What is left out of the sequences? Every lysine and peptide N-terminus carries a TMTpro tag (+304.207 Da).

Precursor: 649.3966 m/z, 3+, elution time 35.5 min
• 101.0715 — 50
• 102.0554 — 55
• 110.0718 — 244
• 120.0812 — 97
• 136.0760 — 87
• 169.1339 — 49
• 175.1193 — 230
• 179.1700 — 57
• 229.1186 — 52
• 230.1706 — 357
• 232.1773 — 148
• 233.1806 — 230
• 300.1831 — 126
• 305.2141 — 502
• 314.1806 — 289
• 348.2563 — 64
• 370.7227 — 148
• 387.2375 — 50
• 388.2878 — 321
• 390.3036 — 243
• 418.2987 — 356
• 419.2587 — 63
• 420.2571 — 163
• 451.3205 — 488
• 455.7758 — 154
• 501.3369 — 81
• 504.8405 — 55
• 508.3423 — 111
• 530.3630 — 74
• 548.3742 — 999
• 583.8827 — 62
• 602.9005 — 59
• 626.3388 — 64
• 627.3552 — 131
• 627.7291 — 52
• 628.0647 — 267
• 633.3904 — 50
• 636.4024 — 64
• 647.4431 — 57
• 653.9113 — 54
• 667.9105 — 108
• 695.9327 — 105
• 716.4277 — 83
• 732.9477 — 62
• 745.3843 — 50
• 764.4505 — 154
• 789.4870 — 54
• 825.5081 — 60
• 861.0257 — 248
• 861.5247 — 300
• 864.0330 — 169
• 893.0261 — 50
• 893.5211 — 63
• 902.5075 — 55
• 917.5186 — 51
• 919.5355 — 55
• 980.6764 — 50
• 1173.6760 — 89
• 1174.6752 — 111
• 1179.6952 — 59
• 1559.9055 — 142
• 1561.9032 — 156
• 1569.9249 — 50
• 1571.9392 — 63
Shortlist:
* QGHIVAISSIQGK | 99%
PTMs: only the fixed ones
Elemental formula: C74[13C]14H150N20[15N]4O24
Theoretical neutral mass: 1945.1606 Da
Cleavages seen: 7 of 12
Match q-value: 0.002
Source protein: Dehydrogenase/reductase SDR family member 7B (Dhrs7b, Q99J47)
Species: Mus musculus
Peaks accounted for:
mz,ion
305.2141,intact tag
451.3205,y1
314.1806,b3++
110.0718,imm H
420.2571,b5++
455.7758,b6++
370.7227,b4++
627.3552,b3
508.3423,y2
636.4024,y3
893.5211,b6-NH3
101.0715,imm Q

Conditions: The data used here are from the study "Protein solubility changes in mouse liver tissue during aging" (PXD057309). Derived from Mus musculus. Conditions of this sample: run type: fraction series; material: liver; fraction: 15. Protein digestion was performed with trypsin. Setup: Orbitrap Exploris 480, HCD.